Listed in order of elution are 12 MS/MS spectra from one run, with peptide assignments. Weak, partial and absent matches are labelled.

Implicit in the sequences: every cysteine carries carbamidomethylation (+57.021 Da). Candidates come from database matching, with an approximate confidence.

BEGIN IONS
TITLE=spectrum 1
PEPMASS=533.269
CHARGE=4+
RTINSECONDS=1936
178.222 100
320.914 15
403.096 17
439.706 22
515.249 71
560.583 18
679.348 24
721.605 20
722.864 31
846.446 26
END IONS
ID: KQPGSSTSSSSHLAK(gg)PSSSR
Confidence: weak
Also possible: n/a
Fragment annotation:
515.249: y5-H2O
679.348: y12++
722.864: y13++
846.446: y7

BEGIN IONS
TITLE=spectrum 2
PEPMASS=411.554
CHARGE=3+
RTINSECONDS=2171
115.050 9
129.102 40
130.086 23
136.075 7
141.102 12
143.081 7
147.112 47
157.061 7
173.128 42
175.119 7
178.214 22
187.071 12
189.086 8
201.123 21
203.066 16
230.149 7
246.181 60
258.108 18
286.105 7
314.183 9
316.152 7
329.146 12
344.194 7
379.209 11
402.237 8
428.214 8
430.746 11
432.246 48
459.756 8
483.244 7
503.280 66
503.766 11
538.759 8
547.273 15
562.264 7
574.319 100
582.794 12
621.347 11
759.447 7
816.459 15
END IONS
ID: LSDTK(gg)AAGEVK
Confidence: very strong
Also possible: n/a
Elemental formula: C51H89N15O20 | Calculated monoisotopic mass: 1231.6408 Da | Bonds covered: 8 of 10 | Taxon: Homo sapiens
Fragment annotation:
129.102: y1-H2O
130.086: y1-NH3
143.081: internal AA
147.112: y1
173.128: a2
187.071: internal GE
201.123: b2
203.066: internal SD
246.181: y2
258.108: internal AGE
314.183: internal K(gg)A
316.152: b3
329.146: internal AAGE
344.194: internal TK(gg)
432.246: y4
503.280: y5
574.319: y6
816.459: y7

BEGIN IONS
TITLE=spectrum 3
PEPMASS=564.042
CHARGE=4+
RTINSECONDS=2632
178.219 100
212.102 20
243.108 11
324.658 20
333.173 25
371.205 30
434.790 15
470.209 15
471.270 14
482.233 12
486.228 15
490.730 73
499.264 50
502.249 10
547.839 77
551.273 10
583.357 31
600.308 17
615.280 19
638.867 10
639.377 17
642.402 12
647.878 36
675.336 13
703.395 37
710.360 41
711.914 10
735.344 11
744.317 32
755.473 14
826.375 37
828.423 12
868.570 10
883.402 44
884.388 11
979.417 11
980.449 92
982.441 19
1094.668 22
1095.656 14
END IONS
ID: KNQDEESQEAPELLK(gg)RPK
Confidence: moderate
Also possible: KNQDEESQEAPELLKRPK(gg) (very weak)
The site of the modification is ambiguous.
Taxon: Homo sapiens
Fragment annotation (best match):
371.205: b3
434.790: y6++
486.228: b4
547.839: y8++
583.357: y9++
615.280: b5
638.867: y10-H2O++
642.402: y4
647.878: y10++
703.395: y11-NH3++
711.914: y11++
744.317: b6
868.570: y6
1094.668: y8

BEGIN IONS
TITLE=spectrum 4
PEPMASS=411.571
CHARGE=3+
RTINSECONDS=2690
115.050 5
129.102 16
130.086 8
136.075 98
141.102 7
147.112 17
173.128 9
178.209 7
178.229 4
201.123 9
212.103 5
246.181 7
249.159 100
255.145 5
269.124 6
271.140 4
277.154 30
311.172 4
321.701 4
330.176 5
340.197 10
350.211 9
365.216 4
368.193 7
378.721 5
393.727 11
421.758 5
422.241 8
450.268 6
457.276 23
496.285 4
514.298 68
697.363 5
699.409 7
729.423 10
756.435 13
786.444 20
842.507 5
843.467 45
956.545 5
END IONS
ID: IYLSK(gg)GPNVK
Confidence: very strong
Also possible: n/a
Elemental formula: C56H93N15O16 | Calculated monoisotopic mass: 1231.6925 Da | Bonds covered: 7 of 9 | Taxon: Homo sapiens
Fragment annotation:
129.102: y1-H2O
130.086: y1-NH3
136.075: Imm-Y
147.112: y1
173.128: internal LS-CO
201.123: internal LS
212.103: internal PN
246.181: y2
249.159: a2
269.124: internal GPN
277.154: b2
311.172: internal PNV
330.176: internal SK(gg)
368.193: internal GPNV
378.721: y6++
422.241: y7++
457.276: y4
514.298: y5
756.435: y6
843.467: y7
956.545: y8

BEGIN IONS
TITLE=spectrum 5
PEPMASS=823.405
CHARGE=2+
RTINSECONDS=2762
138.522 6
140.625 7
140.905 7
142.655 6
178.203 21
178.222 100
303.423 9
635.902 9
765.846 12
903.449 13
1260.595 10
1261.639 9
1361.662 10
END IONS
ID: GLNTDELGQK(gg)EEAK
Confidence: weak
Also possible: n/a
Fragment annotation:
903.449: y7
1260.595: y10
1361.662: y11

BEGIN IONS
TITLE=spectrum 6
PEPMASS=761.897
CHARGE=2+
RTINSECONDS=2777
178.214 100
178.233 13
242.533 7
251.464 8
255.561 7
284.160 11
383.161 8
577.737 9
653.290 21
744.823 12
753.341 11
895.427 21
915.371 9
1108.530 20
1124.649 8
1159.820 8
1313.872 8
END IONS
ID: LTSLNVK(gg)YNNDK
Confidence: strong
Also possible: n/a
Elemental formula: C65H107N19O23 | Calculated monoisotopic mass: 1521.7787 Da | Bonds covered: 3 of 11
Fragment annotation:
284.160: b3-H2O
653.290: y5
895.427: y6
1108.530: y8

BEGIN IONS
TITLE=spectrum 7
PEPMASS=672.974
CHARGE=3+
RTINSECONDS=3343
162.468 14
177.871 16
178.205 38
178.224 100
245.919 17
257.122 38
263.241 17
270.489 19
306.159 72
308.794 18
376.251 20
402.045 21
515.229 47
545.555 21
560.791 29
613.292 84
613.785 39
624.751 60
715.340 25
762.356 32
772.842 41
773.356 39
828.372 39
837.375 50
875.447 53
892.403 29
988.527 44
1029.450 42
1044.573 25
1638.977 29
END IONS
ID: ETLEDGFPVHDGK(gg)GDMR
Confidence: strong
Also possible: n/a
Elemental formula: C84H129N25O31S | Calculated monoisotopic mass: 2015.9007 Da | Bonds covered: 7 of 16 | Taxon: Homo sapiens
Fragment annotation:
306.159: y2
515.229: y8++
613.292: y10++
715.340: y12++
772.842: y13++
828.372: y14-H2O++
837.375: y14++
892.403: y7
1029.450: y8

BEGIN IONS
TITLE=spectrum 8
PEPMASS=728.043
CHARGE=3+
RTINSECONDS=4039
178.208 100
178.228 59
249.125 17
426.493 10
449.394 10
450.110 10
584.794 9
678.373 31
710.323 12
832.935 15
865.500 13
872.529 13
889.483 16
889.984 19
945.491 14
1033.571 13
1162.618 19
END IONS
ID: FEQLSESAKEELINFK(gg)R
Confidence: strong
Also possible: n/a
Elemental formula: C96H152N26O32 | Calculated monoisotopic mass: 2181.1066 Da | Bonds covered: 5 of 16 | Taxon: Homo sapiens
Fragment annotation:
249.125: a2
678.373: y4
832.935: y13++
889.483: y14++
889.984: y14++ iso1
1033.571: y7
1162.618: y8

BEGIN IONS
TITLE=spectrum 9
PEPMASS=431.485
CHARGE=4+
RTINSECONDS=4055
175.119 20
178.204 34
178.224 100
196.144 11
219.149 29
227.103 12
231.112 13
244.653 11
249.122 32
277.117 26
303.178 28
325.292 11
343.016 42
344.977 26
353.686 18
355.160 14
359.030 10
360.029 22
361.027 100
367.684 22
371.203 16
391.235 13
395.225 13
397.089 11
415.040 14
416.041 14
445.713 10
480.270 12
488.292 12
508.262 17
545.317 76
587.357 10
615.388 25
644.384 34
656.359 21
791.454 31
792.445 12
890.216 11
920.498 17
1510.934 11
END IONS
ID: VKLDEAFEFVK(gg)QR
Confidence: very strong
Also possible: n/a
Elemental formula: C78H123N21O23 | Calculated monoisotopic mass: 1721.9101 Da | Bonds covered: 7 of 12 | Taxon: Homo sapiens
Fragment annotation:
175.119: y1
303.178: y2
545.317: y3
644.384: y4
656.359: b6
791.454: y5
920.498: y6

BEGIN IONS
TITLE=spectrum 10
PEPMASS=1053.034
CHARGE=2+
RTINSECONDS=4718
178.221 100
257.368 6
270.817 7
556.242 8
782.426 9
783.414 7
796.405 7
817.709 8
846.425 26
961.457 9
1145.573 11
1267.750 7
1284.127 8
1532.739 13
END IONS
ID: VGFVGISNWALDPAK(gg)M(ox)NR
Confidence: weak
Also possible: n/a
Fragment annotation:
782.426: y6-CH4SO
846.425: y6
961.457: y7
1145.573: y9
1532.739: y12

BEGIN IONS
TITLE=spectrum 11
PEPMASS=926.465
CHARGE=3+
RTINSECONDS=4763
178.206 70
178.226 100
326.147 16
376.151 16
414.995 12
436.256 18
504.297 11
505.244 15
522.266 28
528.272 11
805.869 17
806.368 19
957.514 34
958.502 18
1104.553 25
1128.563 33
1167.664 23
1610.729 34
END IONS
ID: GPGNPVPGPLAPLPDYMSEEK(gg)LQEK
Confidence: weak
Also possible: n/a
Fragment annotation:
326.147: b4
376.151: internal PDY
436.256: internal PGPLA
505.244: b6-NH3
522.266: b6
805.869: y12++
806.368: y12++ iso1
957.514: b11
1104.553: y8
1128.563: y19++
1167.664: b13
1610.729: y12

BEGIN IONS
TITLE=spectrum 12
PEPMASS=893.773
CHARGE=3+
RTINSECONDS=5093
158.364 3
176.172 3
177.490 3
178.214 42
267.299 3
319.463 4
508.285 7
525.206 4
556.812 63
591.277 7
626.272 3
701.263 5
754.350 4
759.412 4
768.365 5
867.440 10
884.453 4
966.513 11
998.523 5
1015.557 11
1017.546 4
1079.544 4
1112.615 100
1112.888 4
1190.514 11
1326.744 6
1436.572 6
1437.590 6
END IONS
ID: AAGYDLYSAYDYTIPPMEK(gg)AVVK
Confidence: moderate
Also possible: AAGYDLYSAYDYTIPPMEKAVVK(gg) (very weak)
The site of the modification is ambiguous.
Taxon: Homo sapiens
Fragment annotation (best match):
508.285: y8++
556.812: y9++
591.277: b6
754.350: b7
884.453: y14++
998.523: y8-NH3
1015.557: y8
1112.615: y9
1190.514: b11
1326.744: y11

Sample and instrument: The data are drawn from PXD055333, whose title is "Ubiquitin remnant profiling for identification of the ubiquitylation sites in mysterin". The sample analysed here came from Homo sapiens. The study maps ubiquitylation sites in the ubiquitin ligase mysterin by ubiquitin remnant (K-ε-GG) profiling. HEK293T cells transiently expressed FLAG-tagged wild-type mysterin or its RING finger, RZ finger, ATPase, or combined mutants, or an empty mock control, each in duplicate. Recorded for this sample: strain: HEK293T; material: cells; genotype: mysterin RZ finger mutant (H4509A) overexpression; extract: K-ε-GG ubiquitin remnant peptide enrichment. The proteins had been digested by trypsin. Setup: Orbitrap Fusion Lumos, HCD.